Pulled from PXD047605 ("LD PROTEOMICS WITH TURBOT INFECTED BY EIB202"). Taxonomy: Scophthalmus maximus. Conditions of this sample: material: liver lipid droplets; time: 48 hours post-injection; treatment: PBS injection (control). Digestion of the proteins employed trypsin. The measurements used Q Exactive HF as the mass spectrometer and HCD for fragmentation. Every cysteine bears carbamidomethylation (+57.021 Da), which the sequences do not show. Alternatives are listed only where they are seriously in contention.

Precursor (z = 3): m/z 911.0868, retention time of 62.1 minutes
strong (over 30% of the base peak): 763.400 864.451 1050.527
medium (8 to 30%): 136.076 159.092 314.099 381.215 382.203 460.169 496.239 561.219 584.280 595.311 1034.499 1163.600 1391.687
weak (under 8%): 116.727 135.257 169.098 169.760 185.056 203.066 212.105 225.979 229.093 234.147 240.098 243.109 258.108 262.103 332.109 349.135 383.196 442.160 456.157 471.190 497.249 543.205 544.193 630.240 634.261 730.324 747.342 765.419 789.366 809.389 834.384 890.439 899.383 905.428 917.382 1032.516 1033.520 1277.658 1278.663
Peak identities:
ion	m/z
y_7	763.400
y_9	1050.527
y_8	864.451
y_4	496.239
b_5	561.219
b_3-H2O	314.099
y_7++	382.203
W immonium	159.092
y_5	595.311
Y immonium	136.076
b_4	460.169
y_12	1391.687
y_10	1163.600
y_3	381.215
EQ internal	258.108
b_3	332.109
y_11 iso1	1278.663
y_11	1277.658
NQ internal	243.109
b_9-H2O	917.382
y_18-H2O++	1033.520
y_9-H2O	1032.516
b_6-H2O	630.240
p-NH3+++	905.428
b_2-H2O	185.056
b_5-NH3	544.193
b_2	203.066
b_5-H2O	543.205
PAVD internal	383.196
PA internal	169.098
NN internal	229.093
EQ-H2O internal	240.098
b_4-H2O	442.160
y_2	234.147
SSS internal	262.103
Interpretation: DSEQTSSSLYNQNNIWTPAVDFSK
Probability correct: 0.99
Also possible: none found
Mass error: -0.9 ppm; Intensity explained: 82%; Bond coverage: 14 of 23; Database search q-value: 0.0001; Observed mass: 2730.239 Da; Stretches of unproven order: D1-S2, S6-Q12, P18-A19, S23-K24